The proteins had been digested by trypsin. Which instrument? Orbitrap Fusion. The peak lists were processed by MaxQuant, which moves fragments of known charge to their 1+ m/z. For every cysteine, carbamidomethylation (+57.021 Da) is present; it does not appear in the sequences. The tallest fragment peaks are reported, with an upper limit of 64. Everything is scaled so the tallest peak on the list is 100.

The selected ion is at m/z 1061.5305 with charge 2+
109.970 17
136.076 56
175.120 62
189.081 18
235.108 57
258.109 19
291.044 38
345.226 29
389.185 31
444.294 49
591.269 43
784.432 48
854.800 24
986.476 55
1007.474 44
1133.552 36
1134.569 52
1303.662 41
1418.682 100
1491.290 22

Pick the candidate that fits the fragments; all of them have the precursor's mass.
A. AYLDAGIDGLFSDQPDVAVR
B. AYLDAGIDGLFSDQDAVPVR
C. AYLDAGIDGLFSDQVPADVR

It is A, AYLDAGIDGLFSDQPDVAVR.

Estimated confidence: 99%
Ion assignments:
1418.68 → y13
175.12 → y1
235.11 → b2
136.08 → Y immonium
986.48 → y9
444.29 → y4
784.43 → y7
591.27 → b6
1303.66 → y12
1133.55 → y10
345.23 → y3